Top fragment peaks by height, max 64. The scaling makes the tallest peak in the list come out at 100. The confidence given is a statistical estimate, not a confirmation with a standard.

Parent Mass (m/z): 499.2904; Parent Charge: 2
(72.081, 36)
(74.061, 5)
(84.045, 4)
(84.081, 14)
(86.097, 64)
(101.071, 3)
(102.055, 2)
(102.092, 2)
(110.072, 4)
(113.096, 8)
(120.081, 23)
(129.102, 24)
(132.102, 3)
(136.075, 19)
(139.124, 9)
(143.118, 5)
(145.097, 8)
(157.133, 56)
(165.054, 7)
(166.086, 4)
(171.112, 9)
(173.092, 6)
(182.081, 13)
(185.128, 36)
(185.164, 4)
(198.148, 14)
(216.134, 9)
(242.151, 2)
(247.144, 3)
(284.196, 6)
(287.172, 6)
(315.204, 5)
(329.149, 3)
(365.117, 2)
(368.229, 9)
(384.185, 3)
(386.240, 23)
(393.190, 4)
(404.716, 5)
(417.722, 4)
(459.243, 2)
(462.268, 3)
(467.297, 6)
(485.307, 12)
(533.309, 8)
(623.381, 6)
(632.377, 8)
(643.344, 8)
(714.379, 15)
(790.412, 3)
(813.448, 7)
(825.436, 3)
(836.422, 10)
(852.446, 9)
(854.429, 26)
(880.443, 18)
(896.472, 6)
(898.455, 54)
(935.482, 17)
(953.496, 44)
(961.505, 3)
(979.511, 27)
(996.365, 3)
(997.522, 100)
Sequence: ALVASKVFY
Assignment confidence: 0.99
Modified residues: none
Elemental formula: C49H76N10O12
Monoisotopic mass: 996.5644 Da
Mass error: +1.8 ppm
Matched intensity: 39%
Protein: 26S proteasome non-ATPase regulatory subunit 1 (PSMD1, Q99460)
Location: 61-69
Protein's organism: Homo sapiens
Precursor neutral mass: 996.566 Da
Order taken from the database: A1-L2, S5-V7
Peak assignments:
imm. V: 72.081
imm. K-NH3: 84.081
imm. L/I: 86.097
imm. F: 120.081
imm. Y: 136.075
a(2): 157.133
y(1): 182.081
b(2): 185.128
b(3): 284.196
int ASK: 287.172
int SKV: 315.204
y(2): 329.149
int VASK: 386.240
int SKVF: 462.268
y(5): 643.344
y(6): 714.379
y(7): 813.448

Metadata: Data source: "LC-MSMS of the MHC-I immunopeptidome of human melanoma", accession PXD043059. Sample species: Homo sapiens. Recorded for this sample: extract: MHC class I immunoprecipitated peptides. Measurement was carried out with no protease digestion. Tandem mass spectra were obtained on orbitrap.